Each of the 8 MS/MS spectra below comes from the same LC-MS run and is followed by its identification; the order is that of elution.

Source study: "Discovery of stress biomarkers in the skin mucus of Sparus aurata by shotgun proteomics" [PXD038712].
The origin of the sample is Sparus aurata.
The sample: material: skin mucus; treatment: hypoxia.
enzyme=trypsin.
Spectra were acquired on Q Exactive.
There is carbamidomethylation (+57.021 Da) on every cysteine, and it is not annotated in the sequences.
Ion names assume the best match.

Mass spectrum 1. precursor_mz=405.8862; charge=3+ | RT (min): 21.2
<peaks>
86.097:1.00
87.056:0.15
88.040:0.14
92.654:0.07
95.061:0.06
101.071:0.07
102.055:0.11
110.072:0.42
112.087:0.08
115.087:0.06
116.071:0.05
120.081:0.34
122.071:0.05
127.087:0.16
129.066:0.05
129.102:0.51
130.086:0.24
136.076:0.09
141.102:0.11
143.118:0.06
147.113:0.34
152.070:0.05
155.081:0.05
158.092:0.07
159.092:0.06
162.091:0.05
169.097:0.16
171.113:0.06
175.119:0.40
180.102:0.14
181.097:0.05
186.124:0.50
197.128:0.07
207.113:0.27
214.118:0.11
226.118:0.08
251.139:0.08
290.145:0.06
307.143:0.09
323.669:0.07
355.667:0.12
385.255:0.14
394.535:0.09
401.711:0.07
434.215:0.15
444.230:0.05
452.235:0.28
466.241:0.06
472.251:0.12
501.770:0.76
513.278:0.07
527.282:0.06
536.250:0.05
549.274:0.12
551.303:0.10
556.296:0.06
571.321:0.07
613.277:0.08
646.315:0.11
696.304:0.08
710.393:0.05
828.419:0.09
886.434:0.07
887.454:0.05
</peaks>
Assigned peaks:
175.12,y1 +R
290.15,y2 +D
646.32,y5 +DQL
401.71,y6^2 +R
452.24,y7^2 +T
501.77,y8^2 +V
551.30,y9^2 +V
214.12,b2 +NV
158.09,y1-17
513.28,y4-18
886.43,y7-17
87.06,a1
186.12,a2
472.25,VTRD internal
86.10,immonium L/I
88.04,immonium D
101.07,immonium Q
112.09,immonium R-17
Possible peptides:
1. NVVTRDQLDR, high, 99%

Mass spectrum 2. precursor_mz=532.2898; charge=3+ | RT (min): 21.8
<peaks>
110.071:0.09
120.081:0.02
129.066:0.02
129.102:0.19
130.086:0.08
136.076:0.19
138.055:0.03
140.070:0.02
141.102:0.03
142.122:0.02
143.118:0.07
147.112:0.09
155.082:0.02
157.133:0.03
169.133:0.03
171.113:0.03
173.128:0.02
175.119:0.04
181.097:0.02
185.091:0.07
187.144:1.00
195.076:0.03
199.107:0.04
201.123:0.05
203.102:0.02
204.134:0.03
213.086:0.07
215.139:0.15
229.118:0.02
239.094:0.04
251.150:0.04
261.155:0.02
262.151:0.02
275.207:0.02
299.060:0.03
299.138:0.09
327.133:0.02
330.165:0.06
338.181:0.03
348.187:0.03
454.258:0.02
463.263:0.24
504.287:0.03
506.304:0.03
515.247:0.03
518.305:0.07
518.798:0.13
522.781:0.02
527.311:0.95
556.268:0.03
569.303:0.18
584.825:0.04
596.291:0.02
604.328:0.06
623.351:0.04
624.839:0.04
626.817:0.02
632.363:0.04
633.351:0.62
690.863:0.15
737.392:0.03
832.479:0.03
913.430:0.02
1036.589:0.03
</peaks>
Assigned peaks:
147.11,y1 +K
527.31,y9^2
584.83,y10^2 +D
633.35,y11^2 +P
690.86,y12^2 +D
215.14,b2 +TL
330.17,b3 +D
624.84,b11^2
129.10,y1-18
130.09,y1-17
1036.59,y9-17
518.31,y9-18^2
518.80,y9-17^2
187.14,a2
171.11,PT-28 internal
173.13,TV-28 internal
181.10,PT-18 internal
185.09,DP-28 internal
199.11,PT internal
201.12,TV internal
213.09,DP internal
229.12,LD internal
Possible peptides:
1. TLDPDPTVRRPAEK, fairly high, 90%

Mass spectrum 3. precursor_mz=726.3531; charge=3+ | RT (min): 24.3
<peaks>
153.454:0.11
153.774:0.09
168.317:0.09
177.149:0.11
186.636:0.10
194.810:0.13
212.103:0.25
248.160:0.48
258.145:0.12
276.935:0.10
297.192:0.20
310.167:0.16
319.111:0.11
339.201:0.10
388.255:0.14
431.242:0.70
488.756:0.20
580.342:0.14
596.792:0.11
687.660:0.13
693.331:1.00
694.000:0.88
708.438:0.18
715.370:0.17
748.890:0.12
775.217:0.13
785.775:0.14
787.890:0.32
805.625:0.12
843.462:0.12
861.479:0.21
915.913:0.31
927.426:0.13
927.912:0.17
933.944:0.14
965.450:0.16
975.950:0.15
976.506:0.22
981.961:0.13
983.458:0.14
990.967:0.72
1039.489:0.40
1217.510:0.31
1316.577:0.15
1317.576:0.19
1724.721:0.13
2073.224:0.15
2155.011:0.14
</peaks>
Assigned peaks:
248.16,y2 +TK
861.48,y7
431.24,y7^2
976.51,y8 +D
488.76,y8^2
596.79,y10^2 +TD
787.89,y13^2 +PRE
933.94,y15^2 +YE
990.97,y16^2 +N
1039.49,y17^2 +P
693.33,y17^3
1316.58,b11
965.45,b16^2
843.46,y7-18
981.96,y16-18^2
1317.58,b11 iso1
Possible peptides:
1. VPNYEPRETDDTRQVETK, fairly high, 90%

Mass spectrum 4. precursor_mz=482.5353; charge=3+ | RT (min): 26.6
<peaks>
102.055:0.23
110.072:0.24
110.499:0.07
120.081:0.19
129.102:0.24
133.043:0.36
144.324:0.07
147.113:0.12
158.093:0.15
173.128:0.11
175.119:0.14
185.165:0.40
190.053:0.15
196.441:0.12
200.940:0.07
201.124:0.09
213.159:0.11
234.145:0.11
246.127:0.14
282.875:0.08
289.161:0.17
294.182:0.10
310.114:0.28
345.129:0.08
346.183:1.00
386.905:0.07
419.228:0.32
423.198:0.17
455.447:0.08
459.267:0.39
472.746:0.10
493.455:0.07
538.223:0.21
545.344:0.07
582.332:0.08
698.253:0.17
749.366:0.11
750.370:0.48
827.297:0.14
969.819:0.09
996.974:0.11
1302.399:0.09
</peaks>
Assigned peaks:
175.12,y1 +R
289.16,y3 +GG
346.18,y4 +G
459.27,y5 +I
310.11,b3 +DGH
423.20,b4 +L
538.22,b5 +D
698.25,b6 +C
827.30,b7 +E
158.09,y1-17
102.06,immonium E
110.07,immonium H
133.04,immonium C(cam)
Possible peptides:
1. DGHLDCECIGGGR, high, 99%

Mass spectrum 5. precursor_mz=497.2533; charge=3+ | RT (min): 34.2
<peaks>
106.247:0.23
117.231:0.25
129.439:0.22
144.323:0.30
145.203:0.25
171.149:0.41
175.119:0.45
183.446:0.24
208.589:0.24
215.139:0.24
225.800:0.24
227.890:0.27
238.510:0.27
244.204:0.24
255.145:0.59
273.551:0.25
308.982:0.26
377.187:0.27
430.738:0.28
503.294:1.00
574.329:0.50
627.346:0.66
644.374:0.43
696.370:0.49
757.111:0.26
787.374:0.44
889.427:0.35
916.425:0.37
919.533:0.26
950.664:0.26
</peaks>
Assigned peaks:
175.12,y1 +R
503.29,y5
574.33,y6 +A
627.35,b5
787.37,b6 +C
916.43,b7 +E
Possible peptides:
1. LRIEDCEAGTVAR, fairly high, 90%

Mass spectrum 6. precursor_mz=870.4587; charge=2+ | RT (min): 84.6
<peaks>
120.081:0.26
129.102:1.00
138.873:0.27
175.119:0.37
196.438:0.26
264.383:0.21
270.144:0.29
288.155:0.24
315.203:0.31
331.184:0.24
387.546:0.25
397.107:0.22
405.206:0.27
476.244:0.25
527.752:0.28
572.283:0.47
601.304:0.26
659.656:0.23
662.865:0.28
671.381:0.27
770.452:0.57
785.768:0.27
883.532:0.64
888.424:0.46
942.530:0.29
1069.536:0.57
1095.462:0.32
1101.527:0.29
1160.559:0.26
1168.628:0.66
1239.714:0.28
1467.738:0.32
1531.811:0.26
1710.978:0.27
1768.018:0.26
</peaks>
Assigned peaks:
175.12,y1 +R
671.38,y6
770.45,y7 +V
942.53,y9 +TA
1168.63,y11 +PE
662.87,y12^2 +R
572.28,b4
1069.54,b9
Possible peptides:
1. (ac)-MIERPETAVPSIAQR, fairly high, 90%

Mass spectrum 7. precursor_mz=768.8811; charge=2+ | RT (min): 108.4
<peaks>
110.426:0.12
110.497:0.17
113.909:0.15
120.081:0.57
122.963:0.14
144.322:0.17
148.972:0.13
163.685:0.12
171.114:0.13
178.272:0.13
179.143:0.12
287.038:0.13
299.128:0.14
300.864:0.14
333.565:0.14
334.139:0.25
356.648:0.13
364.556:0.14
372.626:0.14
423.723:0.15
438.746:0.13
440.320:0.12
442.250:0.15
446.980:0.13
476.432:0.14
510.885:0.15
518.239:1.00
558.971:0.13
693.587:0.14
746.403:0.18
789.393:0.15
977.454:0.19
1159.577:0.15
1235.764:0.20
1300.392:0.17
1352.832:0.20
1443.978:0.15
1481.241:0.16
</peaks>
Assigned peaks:
518.24,y4
789.39,y7 +ATV
977.45,y9 +GM
334.14,b3 +ADF
120.08,immonium F
Possible peptides:
1. ADFLLGMATVPNCK, fairly high, 90%

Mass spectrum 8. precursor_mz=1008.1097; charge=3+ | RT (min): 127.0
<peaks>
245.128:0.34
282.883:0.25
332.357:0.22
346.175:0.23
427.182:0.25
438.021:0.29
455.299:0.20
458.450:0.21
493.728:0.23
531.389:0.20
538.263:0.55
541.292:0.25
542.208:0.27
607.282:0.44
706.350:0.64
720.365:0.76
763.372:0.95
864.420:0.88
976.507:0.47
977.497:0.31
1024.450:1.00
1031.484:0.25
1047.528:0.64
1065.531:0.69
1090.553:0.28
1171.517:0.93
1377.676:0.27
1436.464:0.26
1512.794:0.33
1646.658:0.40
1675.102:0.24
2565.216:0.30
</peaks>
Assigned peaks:
538.26,y4
706.35,y6 +PA
763.37,y7 +G
864.42,y8 +T
1024.45,y9 +C
1171.52,y10 +F
1646.66,y14
607.28,b5
720.37,b6 +I
1065.53,b9 +PFT
1047.53,b9-18
245.13,PF internal
346.18,PFT internal
427.18,PDVD internal
542.21,PDVDD internal
Possible peptides:
1. AEYSRIPFTPDVDDNMFCTGPASFER, fairly high, 90%